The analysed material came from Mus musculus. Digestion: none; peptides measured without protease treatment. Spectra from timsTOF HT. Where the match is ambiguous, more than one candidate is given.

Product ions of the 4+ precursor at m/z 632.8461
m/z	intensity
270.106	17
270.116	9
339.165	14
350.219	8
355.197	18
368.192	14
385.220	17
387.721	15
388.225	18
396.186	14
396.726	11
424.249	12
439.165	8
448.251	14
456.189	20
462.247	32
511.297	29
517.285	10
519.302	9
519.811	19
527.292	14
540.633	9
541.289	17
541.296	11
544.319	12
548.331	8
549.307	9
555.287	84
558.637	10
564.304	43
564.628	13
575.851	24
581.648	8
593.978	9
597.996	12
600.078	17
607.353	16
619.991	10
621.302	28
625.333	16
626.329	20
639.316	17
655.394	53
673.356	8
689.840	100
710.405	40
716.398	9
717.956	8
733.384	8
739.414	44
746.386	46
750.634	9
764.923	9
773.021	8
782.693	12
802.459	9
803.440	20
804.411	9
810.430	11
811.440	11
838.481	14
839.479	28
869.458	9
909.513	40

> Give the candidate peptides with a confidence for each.
RLDAAKHMWPGDIKAVLDKLHN - firm

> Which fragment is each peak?
270.116 -> y2 | 511.297 -> y4 | 626.329 -> y5 | 739.414 -> y6 | 838.481 -> y7 | 909.513 -> y8 | 519.302 -> y9(2+) | 575.851 -> y10(2+) | 710.405 -> y13(2+) | 803.440 -> y14(2+) | 625.333 -> y16(3+) | 385.220 -> b3 | 527.292 -> b5 | 655.394 -> b6 | 396.726 -> b7(2+) | 462.247 -> b8(2+) | 555.287 -> b9(2+) | 689.840 -> b12(2+) | 746.386 -> b13(2+) | 810.430 -> b14(2+) | 564.304 -> b15(3+) | 673.356 -> b18(3+) | 368.192 -> b3-NH3 | 387.721 -> b7-H2O(2+) | 456.189 -> int(WPGD)

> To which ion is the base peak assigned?
m/z 689.840 = b12(2+); the first 12 residues (RLDAAKHMWPGD), charge 2+.

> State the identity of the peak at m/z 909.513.
The annotation at m/z 909.513 is y8, which stands for the last 8 residues (AVLDKLHN), charge 1+.